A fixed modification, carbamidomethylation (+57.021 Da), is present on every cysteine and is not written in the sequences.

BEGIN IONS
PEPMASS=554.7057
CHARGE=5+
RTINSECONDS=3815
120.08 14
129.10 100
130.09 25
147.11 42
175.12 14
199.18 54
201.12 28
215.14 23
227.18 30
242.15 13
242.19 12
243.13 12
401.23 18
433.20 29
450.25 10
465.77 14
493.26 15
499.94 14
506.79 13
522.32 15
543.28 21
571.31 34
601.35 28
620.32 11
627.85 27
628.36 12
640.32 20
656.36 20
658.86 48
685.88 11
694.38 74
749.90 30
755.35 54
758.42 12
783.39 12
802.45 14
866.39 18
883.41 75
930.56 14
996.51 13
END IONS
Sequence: KLEGDLKDLELQADSAIKGREEAIK
Confidence in the match: high, 99%
Other contenders: none in contention
Mods: none
Elemental formula: C119H205N33O42
Theoretical neutral mass: 2768.4920 Da
Precursor mass error: +0.0 ppm
Explained intensity: 59%
Backbone bonds with an ion: 14 of 24
Protein match: Myosin-11 (MYH11, P35749)
Stretches of unproven order: K1-L2, E3-D5, K7-D8, S15-A16, G19-I24
Matched peaks: 129.10 is y1-H2O; 694.38 is y13^2+; 658.86 is y12^2+; 147.11 is y1; 571.31 is b10^2+; 749.90 is y14-NH3^2+; 601.35 is y11^2+; 627.85 is b11^2+; 130.09 is y1-NH3; 215.14 is internal LE-CO; 543.28 is b5; 656.36 is b6; 401.23 is y11^3+; 522.32 is y9^2+; 465.77 is y8^2+; 802.45 is y7; 242.15 is internal LQ; 506.79 is b9^2+; 243.13 is internal LE; 758.42 is y14^2+; 242.19 is b2; 685.88 is y13-NH3^2+; 450.25 is b8^2+

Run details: Organism(s): Homo sapiens. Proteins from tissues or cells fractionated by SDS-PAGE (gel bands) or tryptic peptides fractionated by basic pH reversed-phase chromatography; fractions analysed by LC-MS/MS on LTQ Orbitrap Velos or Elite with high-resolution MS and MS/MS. Sample details: clinical group: histologically normal; time: fetal; material: gut; extract: basic reversed-phase peptide fractionation; method: basic reversed-phase fractionation, LTQ Orbitrap Elite; fraction: 04. The digest was prepared with trypsin. Precursors were fragmented using HCD.